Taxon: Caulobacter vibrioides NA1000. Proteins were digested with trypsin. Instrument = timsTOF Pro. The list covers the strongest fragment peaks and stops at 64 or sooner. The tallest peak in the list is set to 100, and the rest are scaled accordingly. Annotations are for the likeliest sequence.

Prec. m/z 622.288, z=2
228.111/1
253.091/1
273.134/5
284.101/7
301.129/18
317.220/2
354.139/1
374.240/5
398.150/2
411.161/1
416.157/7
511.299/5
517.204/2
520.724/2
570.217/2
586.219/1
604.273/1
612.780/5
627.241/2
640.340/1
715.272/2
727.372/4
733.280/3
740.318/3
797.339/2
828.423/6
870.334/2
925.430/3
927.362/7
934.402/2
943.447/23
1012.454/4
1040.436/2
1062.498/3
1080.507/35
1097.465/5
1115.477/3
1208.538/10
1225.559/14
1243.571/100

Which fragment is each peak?
| m/z | ion |
|---|---|
| 317.220 | y_3+ |
| 374.240 | y_4+ |
| 511.299 | y_5+ |
| 640.340 | y_6+ |
| 727.372 | y_7+ |
| 828.423 | y_8+ |
| 943.447 | y_9+ |
| 1080.507 | y_10+ |
| 301.129 | b_2+ |
| 416.157 | b_3+ |
| 517.204 | b_4+ |
| 733.280 | b_6+ |
| 870.334 | b_7+ |
| 927.362 | b_8+ |
| 1040.436 | b_9+ |
| 520.724 | b_9++ |
| 1097.465 | b_10+ |
| 925.430 | y_9-H2O+ |
| 1062.498 | y_10-H2O+ |
| 398.150 | b_3-H2O+ |
| 586.219 | b_5-H2O+ |
| 715.272 | b_6-H2O+ |
| 273.134 | a_2+ |
| 1012.454 | a_9+ |
| 1243.571 | parent+ |
| 253.091 | internal-HD |
| 354.139 | internal-HDT |
| 411.161 | internal-SEHG |

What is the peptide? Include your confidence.
YHDTSEHGLGK 99%

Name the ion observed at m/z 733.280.
The annotation at m/z 733.280 is b_6+, which stands for the first 6 residues (YHDTSE), charge 1+.

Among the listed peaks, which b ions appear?
b2, b3, b4, b6, b7, b8, b9 and b10.

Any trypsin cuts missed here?
None present.

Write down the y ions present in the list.
y3, y4, y5, y6, y7, y8, y9 and y10.